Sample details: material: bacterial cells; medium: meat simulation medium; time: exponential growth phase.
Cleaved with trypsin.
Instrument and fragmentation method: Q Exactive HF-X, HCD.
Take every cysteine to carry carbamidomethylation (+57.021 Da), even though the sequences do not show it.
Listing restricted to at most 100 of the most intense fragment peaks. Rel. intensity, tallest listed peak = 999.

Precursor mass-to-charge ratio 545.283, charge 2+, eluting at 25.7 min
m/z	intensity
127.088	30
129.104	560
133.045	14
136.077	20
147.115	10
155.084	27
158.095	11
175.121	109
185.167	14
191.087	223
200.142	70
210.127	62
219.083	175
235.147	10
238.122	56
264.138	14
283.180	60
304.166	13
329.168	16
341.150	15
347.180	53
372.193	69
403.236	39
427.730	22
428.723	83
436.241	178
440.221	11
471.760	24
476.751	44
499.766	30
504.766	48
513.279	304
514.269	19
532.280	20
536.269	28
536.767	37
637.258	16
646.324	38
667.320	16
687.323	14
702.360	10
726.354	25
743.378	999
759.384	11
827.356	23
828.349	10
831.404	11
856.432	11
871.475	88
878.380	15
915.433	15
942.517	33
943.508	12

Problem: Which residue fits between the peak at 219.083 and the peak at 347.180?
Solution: Spacing 128.097 -> lysine (K), residue mass 128.095.

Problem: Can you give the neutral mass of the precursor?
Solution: That works out to 1088.551 Da: (m/z − 1.00728) × 2.

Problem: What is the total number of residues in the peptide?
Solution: The peptide is 9 residues long.

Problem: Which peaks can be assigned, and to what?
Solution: y1 +R 175.12 | y2 +E 304.17 | y3 +V 403.24 | y4 +E 532.28 | y5 +N 646.32 | y6 +P 743.38 | y6++ 372.19 | y7 +K 871.48 | y7++ 436.24 | y8 +A 942.52 | y8++ 471.76 | b2 +M[+15.9949]A 219.08 | b3 +K 347.18 | b6 +PNE 687.32 | b8 +VE 915.43 | y1-NH3 158.10 | y4-H2O 514.27 | y6-NH3 726.35 | y7-NH3++ 427.73 | b2-CH4SO 155.08 | b3-CH4SO 283.18 | b3-H2O 329.17 | a2 191.09 | parent-CH4SO++ 513.28 | parent-H2O++ 536.27 | parent-NH3++ 536.77 | internal AK 200.14 | internal PNE 341.15 | internal PNEV 440.22

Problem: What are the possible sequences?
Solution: M[+15.9949]AKPNEVER
Estimated confidence: 90%